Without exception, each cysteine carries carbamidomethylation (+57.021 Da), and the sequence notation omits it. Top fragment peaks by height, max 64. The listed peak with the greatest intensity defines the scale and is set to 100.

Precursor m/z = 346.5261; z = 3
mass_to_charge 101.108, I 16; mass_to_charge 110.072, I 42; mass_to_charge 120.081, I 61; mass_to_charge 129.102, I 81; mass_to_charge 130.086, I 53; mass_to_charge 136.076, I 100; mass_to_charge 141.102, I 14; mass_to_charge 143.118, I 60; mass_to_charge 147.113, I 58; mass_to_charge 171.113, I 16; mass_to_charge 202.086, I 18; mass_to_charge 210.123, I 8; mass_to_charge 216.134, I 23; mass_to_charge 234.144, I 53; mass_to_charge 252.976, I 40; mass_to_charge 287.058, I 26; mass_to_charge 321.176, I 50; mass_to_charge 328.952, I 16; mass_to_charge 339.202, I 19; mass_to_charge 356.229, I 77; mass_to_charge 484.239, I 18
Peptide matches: {"KGIGPTYSSK": "99%"}
Formula: C46H76N12O15 | Monoisotopic mass: 1036.5553 Da | Cleavages seen: 5 of 9 | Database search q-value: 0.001 | Protein: Adenylosuccinate synthetase isozyme 1 (Adss1, P28650) | Protein's organism: Mus musculus
Peak assignments: 147.113 y1; 234.144 y2; 321.176 y3; 484.239 y4; 356.229 b4; 129.102 y1-H2O; 130.086 y1-NH3; 216.134 y2-H2O; 141.102 b3-H2O^2+; 339.202 b4-NH3; 101.108 a1; 143.118 int(GI-CO); 171.113 int(GI); 136.076 immonium Y

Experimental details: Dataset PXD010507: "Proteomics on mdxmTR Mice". Organism of origin: Mus musculus. Sample conditions: strain: mdxmTR; material: skeletal muscle. Proteolytic enzyme: trypsin. Instrument = Q Exactive.